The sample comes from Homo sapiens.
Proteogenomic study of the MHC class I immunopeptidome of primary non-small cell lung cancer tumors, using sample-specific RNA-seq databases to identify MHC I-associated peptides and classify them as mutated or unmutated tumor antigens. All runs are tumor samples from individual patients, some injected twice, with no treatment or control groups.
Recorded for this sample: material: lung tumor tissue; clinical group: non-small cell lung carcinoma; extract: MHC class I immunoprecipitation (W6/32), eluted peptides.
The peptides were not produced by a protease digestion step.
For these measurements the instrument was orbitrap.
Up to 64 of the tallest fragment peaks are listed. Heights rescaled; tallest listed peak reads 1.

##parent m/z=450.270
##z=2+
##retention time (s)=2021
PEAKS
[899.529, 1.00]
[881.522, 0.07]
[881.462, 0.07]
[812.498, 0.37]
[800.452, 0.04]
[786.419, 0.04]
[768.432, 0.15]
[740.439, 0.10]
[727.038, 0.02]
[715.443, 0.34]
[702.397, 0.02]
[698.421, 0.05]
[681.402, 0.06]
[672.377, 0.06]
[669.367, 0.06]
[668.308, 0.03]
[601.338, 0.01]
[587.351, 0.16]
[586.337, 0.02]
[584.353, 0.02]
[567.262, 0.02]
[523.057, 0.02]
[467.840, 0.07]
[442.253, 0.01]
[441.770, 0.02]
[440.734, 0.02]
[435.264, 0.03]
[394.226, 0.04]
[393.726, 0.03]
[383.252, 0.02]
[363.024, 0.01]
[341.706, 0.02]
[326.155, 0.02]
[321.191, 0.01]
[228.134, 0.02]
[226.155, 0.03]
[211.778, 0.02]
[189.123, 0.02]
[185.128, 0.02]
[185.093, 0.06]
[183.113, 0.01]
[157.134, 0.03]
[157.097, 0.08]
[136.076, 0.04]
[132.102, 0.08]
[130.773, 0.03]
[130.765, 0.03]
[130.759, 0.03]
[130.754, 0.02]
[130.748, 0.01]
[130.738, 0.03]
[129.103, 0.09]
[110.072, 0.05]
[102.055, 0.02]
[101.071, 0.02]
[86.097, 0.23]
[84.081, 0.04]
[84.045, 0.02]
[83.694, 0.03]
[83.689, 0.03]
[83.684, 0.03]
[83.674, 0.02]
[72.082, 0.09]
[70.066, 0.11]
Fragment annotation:
mz,ion
70.07,P immonium
72.08,V immonium
84.05,E-H2O immonium
84.08,K-NH3 immonium
86.10,L/I immonium
102.06,E immonium
132.10,y1+
157.10,a2+
185.09,b2+
226.16,PK internal
587.35,y5+
669.37,b6+
681.40,PKAREV internal
698.42,y6-NH3+
715.44,y6+
740.44,a7+
768.43,b7+
812.50,y7+
899.53,prec+
ID: SPKAREVL
Chance of being right: 0.99
Elemental formula: C39H70N12O12